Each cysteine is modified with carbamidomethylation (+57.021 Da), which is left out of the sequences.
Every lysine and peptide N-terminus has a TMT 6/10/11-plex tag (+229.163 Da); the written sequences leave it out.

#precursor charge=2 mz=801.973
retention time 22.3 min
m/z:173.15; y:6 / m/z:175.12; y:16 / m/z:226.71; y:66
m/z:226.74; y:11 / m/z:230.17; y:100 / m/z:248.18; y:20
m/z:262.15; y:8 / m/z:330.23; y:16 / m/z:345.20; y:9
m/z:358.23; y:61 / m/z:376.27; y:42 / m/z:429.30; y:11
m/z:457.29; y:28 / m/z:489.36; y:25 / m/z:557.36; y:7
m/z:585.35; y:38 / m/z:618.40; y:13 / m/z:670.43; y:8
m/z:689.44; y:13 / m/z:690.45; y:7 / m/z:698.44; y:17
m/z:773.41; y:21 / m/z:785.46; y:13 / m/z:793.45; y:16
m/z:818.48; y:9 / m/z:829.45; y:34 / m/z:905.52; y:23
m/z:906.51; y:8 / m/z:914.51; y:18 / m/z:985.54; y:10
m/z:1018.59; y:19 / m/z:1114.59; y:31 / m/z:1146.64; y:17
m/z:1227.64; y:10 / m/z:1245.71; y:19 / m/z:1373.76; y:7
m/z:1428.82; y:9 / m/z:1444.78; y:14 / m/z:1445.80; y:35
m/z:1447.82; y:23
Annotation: 376.27: y1, 489.36: y2, 618.40: y3, 689.44: y4, 818.48: y5, 905.52: y6, 1018.59: y7, 1146.64: y8, 1245.71: y9, 358.23: b1, 457.29: b2, 585.35: b3, 698.44: b4, 785.46: b5, 914.51: b6, 985.54: b7, 1114.59: b8, 1227.64: b9, 330.23: a1, 429.30: a2, 557.36: a3, 670.43: a4, 793.45: prec-NH3²⁺, 230.17: intact tag, 690.45: y4 M+1
Interpretation: QVQLSEAEIK 0.99
Modified residues: only the fixed ones
Elemental formula: C65[13C]8H125N15[15N]2O22
Monoisotopic mass: 1601.9394 Da
Cleavages seen: 9 of 9
Taxon: Arabidopsis thaliana
Neutral mass: 1601.931 Da
Order taken from the database: none

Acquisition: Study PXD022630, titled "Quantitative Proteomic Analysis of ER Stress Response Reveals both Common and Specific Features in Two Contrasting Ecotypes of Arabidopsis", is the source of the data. In terms of species, the sample is from Arabidopsis thaliana. Sample conditions: material: whole seedlings. Protein digestion was performed with trypsin. The measurements used Q Exactive as the mass spectrometer and HCD for fragmentation.